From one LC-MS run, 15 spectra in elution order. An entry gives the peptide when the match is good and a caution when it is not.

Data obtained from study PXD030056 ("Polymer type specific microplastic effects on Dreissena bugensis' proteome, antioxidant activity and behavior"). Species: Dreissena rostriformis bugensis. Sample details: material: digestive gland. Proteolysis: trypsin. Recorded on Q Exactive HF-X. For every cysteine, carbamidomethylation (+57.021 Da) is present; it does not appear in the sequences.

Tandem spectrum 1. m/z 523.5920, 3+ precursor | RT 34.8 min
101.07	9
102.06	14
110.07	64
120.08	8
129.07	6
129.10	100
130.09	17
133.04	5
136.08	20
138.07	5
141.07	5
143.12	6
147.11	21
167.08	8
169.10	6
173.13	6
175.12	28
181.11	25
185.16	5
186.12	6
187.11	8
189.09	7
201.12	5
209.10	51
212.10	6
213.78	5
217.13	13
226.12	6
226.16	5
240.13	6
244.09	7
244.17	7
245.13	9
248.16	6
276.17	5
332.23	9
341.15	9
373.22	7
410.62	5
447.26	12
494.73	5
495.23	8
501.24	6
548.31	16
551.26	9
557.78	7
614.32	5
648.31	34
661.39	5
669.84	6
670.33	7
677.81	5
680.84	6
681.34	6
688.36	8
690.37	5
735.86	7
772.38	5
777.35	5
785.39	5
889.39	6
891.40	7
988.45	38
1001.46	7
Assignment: HAPFKPNEPGSTMR
Match confidence: 0.99
Stretches of unproven order: H1-A2, P3-K5, G10-M13
Peak annotations: 175.12 y1, 551.26 y5, 648.31 y6, 777.35 y7, 891.40 y8, 988.45 y9, 494.73 y9^2, 680.84 y12^2, 209.10 b2, 181.11 a2, 341.15 internal PNE, 373.22 internal PFK, 102.06 imm(E), 110.07 imm(H), 120.08 imm(F), 681.34 y12^2 isotope

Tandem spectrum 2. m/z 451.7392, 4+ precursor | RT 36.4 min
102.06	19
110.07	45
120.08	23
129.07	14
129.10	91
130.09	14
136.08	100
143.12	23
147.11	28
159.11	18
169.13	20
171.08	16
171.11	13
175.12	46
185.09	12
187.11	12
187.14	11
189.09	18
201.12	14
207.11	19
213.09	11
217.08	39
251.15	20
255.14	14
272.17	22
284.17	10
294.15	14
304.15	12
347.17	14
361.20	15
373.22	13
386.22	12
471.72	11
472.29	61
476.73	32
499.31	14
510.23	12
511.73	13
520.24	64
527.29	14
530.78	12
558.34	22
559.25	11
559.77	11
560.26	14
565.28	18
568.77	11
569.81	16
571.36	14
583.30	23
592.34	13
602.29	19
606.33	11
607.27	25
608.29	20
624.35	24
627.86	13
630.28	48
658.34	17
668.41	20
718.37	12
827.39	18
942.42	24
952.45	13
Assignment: SKHQVENEPSPVVTPR
Match confidence: 0.90
Stretches of unproven order: S1-E8, P9-S10
Peak annotations: 175.12 y1, 272.17 y2, 373.22 y3, 472.29 y4, 571.36 y5, 668.41 y6, 952.45 b8, 476.73 b8^2, 568.77 b10^2, 255.14 y2-17, 559.77 b10-18^2, 560.26 b10-17^2, 608.29 b11-18^2, 102.06 imm(E), 110.07 imm(H)

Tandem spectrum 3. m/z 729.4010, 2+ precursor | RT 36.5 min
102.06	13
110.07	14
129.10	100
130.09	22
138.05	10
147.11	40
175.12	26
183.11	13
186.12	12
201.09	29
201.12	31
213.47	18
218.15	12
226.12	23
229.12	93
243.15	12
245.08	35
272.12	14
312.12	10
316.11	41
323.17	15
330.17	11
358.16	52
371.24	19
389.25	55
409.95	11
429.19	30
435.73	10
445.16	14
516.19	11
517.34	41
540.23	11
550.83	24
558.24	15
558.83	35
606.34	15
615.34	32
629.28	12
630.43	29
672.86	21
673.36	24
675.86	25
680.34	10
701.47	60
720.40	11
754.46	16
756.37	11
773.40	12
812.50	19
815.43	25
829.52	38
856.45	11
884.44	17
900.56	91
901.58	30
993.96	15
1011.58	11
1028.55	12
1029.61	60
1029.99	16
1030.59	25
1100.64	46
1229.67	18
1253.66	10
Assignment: LDEAEAQALKGGKK
Match confidence: 0.99
Stretches of unproven order: G11-K13
Peak annotations: 147.11 y1, 389.25 y4, 517.34 y5, 630.43 y6, 701.47 y7, 829.52 y8, 900.56 y9, 1029.61 y10, 1100.64 y11, 550.83 y11^2, 1229.67 y12, 615.34 y12^2, 672.86 y13^2, 229.12 b2, 358.16 b3, 429.19 b4, 558.24 b5, 629.28 b6, 129.10 y1-18, 130.09 y1-17, 371.24 y4-18, 812.50 y8-17, 1011.58 y10-18, 606.34 y12-18^2, 540.23 b5-18, 201.12 a2, 330.17 a3, 720.40 prec-18^2, 186.12 internal KG, 201.09 internal EA, 243.15 internal KGG, 245.08 internal DE, 272.12 internal AEA, 316.11 internal DEA, 445.16 internal DEAE, 102.06 imm(E), 673.36 y13^2 isotope

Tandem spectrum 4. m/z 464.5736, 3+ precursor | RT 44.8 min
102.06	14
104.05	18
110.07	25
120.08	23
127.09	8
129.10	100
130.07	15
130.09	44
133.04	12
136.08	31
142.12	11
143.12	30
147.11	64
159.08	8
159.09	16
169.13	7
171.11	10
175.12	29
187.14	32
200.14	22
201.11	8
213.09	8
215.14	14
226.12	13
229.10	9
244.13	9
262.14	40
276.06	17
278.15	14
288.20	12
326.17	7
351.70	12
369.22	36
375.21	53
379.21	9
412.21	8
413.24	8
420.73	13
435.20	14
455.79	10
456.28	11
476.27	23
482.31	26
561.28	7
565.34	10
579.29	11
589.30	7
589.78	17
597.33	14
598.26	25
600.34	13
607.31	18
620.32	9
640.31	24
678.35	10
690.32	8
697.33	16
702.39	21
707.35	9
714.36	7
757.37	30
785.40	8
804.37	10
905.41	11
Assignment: RKWENAMTIDK
Match confidence: 0.99
Stretches of unproven order: R1-E4, T8-I9
Peak annotations: 147.11 y1, 262.14 y2, 476.27 y4, 607.31 y5, 678.35 y6, 600.34 b4, 714.36 b5, 785.40 b6, 129.10 y1-18, 130.09 y1-17, 244.13 y2-18, 589.30 y5-18, 697.33 b5-17, 102.06 imm(E), 104.05 imm(M), 159.09 imm(W)

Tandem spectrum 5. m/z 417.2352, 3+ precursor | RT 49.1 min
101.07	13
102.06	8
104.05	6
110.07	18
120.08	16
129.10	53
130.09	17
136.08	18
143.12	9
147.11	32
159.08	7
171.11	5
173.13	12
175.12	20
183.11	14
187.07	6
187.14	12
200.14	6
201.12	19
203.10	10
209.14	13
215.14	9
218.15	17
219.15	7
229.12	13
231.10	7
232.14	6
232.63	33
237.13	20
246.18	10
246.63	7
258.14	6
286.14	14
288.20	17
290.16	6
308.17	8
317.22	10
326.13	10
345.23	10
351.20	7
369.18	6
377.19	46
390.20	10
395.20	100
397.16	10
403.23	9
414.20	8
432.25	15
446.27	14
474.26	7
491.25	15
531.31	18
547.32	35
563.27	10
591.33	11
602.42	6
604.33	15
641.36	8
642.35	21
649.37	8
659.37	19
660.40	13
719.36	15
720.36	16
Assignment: HVASPVQVDAVK
Match confidence: 0.99
Stretches of unproven order: H1-V2
Peak annotations: 147.11 y1, 246.18 y2, 317.22 y3, 432.25 y4, 531.31 y5, 659.37 y6, 237.13 b2, 308.17 b3, 395.20 b4, 246.63 b5^2, 591.33 b6, 129.10 y1-18, 130.09 y1-17, 641.36 y6-18, 642.35 y6-17, 290.16 b3-18, 377.19 b4-18, 209.14 a2, 258.14 internal VAS, 286.14 internal VDA, 414.20 internal QVDA, 101.07 imm(Q), 110.07 imm(H)

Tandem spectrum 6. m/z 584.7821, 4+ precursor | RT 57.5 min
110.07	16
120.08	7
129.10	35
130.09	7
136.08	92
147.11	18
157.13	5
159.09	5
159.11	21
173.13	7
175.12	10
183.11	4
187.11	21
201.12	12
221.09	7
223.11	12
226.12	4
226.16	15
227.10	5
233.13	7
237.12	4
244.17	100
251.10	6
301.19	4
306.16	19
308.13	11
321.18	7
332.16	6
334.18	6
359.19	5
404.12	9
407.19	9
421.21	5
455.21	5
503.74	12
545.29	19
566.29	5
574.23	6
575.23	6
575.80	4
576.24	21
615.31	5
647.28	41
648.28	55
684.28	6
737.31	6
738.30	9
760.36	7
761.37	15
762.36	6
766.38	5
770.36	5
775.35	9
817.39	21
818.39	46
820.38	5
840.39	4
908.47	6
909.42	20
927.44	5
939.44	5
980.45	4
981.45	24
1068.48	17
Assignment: DKNSGLPKGEATVTYDDPETAK
Match confidence: 0.60
Peak annotations: 147.11 y1, 545.29 y5, 775.35 y7, 223.11 b4^2, 615.31 b6, 129.10 y1-18, 130.09 y1-17, 201.12 y2-17, 301.19 y3-18, 226.12 b2-18, 227.10 b2-17, 136.08 imm(Y)

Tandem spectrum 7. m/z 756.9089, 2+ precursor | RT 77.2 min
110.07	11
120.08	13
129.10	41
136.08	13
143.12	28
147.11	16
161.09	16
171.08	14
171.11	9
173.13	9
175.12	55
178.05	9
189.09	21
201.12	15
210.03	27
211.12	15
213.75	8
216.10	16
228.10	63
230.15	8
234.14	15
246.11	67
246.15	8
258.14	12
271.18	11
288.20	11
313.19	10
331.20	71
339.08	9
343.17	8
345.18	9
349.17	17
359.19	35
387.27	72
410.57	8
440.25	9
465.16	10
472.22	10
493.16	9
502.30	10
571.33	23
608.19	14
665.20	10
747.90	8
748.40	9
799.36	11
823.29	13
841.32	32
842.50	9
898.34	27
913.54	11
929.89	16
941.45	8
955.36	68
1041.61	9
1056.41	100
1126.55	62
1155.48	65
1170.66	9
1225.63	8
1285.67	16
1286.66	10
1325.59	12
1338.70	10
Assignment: ARDEQAQLVDVLR
Match confidence: 0.99
Stretches of unproven order: A1-R2, L8-V9
Peak annotations: 175.12 y1, 288.20 y2, 387.27 y3, 502.30 y4, 842.50 y7, 913.54 y8, 1041.61 y9, 1170.66 y10, 1285.67 y11, 343.17 b3, 472.22 b4, 799.36 b7, 1126.55 b10, 1225.63 b11, 1338.70 b12, 271.18 y2-17, 211.12 b2-17, 747.90 prec-18^2, 748.40 prec-17^2, 313.19 internal AQL

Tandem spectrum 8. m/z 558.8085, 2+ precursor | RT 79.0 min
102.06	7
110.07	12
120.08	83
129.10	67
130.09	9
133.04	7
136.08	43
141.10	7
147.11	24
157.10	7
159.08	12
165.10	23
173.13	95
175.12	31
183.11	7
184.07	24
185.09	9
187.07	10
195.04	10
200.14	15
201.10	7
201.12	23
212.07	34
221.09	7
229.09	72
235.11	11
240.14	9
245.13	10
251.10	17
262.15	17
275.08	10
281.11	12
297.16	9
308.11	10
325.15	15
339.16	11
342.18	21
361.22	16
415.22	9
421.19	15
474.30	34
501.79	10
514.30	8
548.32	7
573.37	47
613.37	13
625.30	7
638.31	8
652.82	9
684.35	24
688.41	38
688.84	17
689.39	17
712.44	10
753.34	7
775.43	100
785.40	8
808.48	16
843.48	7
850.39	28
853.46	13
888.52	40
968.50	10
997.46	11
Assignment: NNLSDVLVSR
Match confidence: 0.90
Stretches of unproven order: S4-D5
Peak annotations: 175.12 y1, 262.15 y2, 361.22 y3, 474.30 y4, 573.37 y5, 775.43 y7, 888.52 y8, 501.79 y9^2, 229.09 b2, 342.18 b3, 245.13 y2-17, 212.07 b2-17, 325.15 b3-17, 625.30 b6-18, 201.10 a2, 415.22 internal LSDV

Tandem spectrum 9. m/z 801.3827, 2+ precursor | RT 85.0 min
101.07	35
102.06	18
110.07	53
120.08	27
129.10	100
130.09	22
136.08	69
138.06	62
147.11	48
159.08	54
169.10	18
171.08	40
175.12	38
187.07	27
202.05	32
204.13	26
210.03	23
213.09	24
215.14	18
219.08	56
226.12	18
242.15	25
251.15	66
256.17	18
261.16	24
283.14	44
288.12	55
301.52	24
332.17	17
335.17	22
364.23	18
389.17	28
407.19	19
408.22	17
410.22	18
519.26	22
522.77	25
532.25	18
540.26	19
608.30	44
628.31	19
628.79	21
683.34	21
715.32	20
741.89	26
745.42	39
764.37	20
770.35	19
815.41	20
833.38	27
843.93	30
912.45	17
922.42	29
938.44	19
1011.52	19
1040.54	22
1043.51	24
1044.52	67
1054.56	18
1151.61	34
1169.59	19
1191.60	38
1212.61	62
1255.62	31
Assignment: AM[+15.9949]QPM[+15.9949]SGFAIQFNK
Match confidence: 0.90
Stretches of unproven order: A1-M2, P4-M5, S6-Q11
Peak annotations: 147.11 y1, 261.16 y2, 408.22 y3, 1011.52 y9, 1255.62 y11, 628.31 y11^2, 219.08 b2, 129.10 y1-18, 130.09 y1-17, 519.26 y4-17, 683.34 y12-18^2, 283.14 b3-64, 101.07 imm(Q), 120.08 imm(F)

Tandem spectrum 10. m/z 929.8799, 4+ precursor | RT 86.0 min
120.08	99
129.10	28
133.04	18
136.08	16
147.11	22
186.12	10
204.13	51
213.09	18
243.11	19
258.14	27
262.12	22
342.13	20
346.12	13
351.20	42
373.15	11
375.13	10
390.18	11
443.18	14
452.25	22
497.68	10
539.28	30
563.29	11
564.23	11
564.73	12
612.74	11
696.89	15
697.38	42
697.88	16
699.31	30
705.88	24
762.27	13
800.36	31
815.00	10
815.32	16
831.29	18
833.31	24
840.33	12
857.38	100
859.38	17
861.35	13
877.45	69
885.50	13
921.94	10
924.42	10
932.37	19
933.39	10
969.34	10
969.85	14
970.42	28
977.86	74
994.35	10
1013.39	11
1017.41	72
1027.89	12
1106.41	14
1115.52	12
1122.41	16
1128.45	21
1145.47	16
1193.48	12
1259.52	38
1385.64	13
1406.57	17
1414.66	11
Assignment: SGIPDETCNNYQAKDQDCDVFNQCGTCSTFGK
Match confidence: 0.90
Stretches of unproven order: S1-I3, P4-F21
Peak annotations: 147.11 y1, 204.13 y2, 351.20 y3, 452.25 y4, 539.28 y5, 699.31 y6, 800.36 y7, 857.38 y8, 1017.41 y9, 1145.47 y10, 1259.52 y11, 258.14 b3, 129.10 y1-18, 186.12 y2-18, 1128.45 y10-17, 564.23 y10-18^2, 213.09 internal PD, 243.11 internal NQ, 262.12 internal FN, 342.13 internal PDE, 346.12 internal DET, 375.13 internal CDV, 390.18 internal FNQ, 443.18 internal PDET, 120.08 imm(F), 133.04 imm(C(cam)), 136.08 imm(Y), 564.73 y10-18^2 isotope

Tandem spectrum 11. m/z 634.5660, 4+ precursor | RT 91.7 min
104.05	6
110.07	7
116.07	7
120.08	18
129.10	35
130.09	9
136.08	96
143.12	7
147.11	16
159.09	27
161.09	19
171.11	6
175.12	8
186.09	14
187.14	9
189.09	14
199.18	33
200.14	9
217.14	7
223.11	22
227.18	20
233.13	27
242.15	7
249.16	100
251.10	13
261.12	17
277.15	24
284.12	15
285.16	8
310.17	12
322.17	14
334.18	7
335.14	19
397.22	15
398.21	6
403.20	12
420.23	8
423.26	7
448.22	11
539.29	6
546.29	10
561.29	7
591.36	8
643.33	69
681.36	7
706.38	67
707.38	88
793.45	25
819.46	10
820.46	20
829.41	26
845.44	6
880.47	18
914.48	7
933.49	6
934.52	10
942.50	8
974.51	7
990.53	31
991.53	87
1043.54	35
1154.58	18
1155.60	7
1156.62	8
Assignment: TSPYFGGAKPSTADVNIWPHAYR
Match confidence: 0.90
Stretches of unproven order: T1-S2, P3-D14, V15-N16, H20-Y22
Peak annotations: 175.12 y1, 546.29 y4, 643.33 y5, 322.17 y5^2, 829.41 y6, 942.50 y7, 1155.60 y9, 189.09 b2, 161.09 a2, 186.09 internal GGA, 110.07 imm(H), 120.08 imm(F), 136.08 imm(Y), 159.09 imm(W)

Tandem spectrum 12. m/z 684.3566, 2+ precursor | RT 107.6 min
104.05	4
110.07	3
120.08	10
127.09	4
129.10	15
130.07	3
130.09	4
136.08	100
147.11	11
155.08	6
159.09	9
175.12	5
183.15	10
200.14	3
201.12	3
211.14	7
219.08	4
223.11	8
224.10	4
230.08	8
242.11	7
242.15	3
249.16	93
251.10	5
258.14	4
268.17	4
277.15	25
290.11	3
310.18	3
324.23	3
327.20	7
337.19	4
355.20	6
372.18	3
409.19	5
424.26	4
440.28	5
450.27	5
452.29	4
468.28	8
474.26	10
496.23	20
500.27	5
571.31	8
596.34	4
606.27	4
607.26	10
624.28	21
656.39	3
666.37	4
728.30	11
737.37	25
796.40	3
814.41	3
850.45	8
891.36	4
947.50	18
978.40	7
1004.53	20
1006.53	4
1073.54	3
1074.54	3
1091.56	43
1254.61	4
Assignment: LYSGPLLQSMMK
Match confidence: 0.99
Stretches of unproven order: L1-Y2
Peak annotations: 147.11 y1, 409.19 y3, 496.23 y4, 624.28 y5, 737.37 y6, 850.45 y7, 947.50 y8, 474.26 y8^2, 1004.53 y9, 1091.56 y10, 277.15 b2, 129.10 y1-18, 130.09 y1-17, 606.27 y5-18, 607.26 y5-17, 1073.54 b10-17, 249.16 a2, 127.09 internal GP-28, 155.08 internal GP, 183.15 internal PL-28, 211.14 internal PL, 219.08 internal SM, 223.11 internal YS-28, 224.10 internal SGP-18, 242.11 internal SGP, 242.15 internal LQ, 251.10 internal YS, 268.17 internal GPL, 324.23 internal PLL, 355.20 internal SGPL, 452.29 internal PLLQ, 104.05 imm(M), 136.08 imm(Y), 1074.54 b10-17 isotope

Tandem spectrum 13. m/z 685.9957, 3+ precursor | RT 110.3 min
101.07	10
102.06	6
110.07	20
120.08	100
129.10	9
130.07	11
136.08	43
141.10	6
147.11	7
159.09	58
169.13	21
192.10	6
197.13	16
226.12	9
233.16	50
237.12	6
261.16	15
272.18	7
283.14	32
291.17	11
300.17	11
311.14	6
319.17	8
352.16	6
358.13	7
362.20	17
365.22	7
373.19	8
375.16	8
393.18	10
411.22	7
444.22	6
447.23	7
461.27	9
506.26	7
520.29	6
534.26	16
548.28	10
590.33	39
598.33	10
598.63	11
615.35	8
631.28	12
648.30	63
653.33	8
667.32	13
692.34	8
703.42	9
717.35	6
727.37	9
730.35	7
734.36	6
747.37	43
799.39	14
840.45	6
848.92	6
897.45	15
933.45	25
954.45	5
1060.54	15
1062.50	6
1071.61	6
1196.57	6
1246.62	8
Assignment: YTQLFINNEWVNSQSGR
Match confidence: 0.90
Stretches of unproven order: Y1-Q3, I6-E9, S15-R17
Peak annotations: 319.17 y3, 447.23 y4, 534.26 y5, 648.30 y6, 747.37 y7, 933.45 y8, 393.18 b3, 506.26 b4, 653.33 b5, 631.28 y6-17, 730.35 y7-17, 375.16 b3-18, 237.12 a2, 233.16 internal LF-28, 261.16 internal LF, 358.13 internal NNE, 101.07 imm(Q), 102.06 imm(E), 120.08 imm(F), 136.08 imm(Y), 159.09 imm(W)

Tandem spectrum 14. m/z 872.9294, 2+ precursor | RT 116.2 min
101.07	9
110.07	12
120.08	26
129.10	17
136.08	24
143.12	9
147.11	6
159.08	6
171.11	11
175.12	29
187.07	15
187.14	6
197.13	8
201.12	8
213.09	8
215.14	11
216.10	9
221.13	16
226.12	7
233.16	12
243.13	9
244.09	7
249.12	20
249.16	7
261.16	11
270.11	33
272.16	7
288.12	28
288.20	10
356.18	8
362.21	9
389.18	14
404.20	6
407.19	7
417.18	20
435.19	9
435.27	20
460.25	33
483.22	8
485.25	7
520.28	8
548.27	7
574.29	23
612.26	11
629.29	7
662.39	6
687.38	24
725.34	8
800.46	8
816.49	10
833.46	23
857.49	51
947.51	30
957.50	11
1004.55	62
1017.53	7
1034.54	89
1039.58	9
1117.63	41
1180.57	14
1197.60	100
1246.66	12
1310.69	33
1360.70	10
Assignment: GETFLYSNGNNIFIR
Match confidence: 0.90
Stretches of unproven order: G1-E2, G9-I12
Peak annotations: 175.12 y1, 288.20 y2, 435.27 y3, 833.46 y7, 947.51 y8, 1034.54 y9, 1197.60 y10, 1310.69 y11, 187.07 b2, 288.12 b3, 435.19 b4, 548.27 b5, 1180.57 y10-17, 270.11 b3-18, 417.18 b4-18, 159.08 a2, 407.19 a4, 520.28 a5, 221.13 internal TF-28, 233.16 internal FL-28, 249.12 internal TF, 261.16 internal FL, 362.21 internal TFL, 120.08 imm(F), 136.08 imm(Y)

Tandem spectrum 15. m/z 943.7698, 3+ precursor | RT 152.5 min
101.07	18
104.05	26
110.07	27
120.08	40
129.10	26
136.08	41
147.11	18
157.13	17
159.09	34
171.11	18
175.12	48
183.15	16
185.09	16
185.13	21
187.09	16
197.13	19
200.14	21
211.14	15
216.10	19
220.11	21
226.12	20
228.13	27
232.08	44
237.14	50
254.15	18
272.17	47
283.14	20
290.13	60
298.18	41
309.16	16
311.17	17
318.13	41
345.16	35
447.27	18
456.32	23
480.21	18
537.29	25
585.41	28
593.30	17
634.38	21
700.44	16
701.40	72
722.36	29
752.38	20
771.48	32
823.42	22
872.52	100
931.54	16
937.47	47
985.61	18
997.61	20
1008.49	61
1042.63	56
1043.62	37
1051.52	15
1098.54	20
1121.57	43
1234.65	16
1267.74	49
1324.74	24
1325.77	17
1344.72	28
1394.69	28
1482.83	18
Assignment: MWTTNGLQADWMCLLANTGQGPAHR
Match confidence: 0.90
Stretches of unproven order: M1-W2, T3-N5, G6-M12, G19-Q20, G21-H24
Peak annotations: 175.12 y1, 537.29 y5, 722.36 y7, 823.42 y8, 937.47 y9, 1008.49 y10, 1121.57 y11, 1234.65 y12, 1394.69 y13, 1098.54 y20^2, 318.13 b2, 290.13 a2, 226.12 internal GPA, 283.14 internal QGP, 101.07 imm(Q), 104.05 imm(M), 110.07 imm(H), 159.09 imm(W)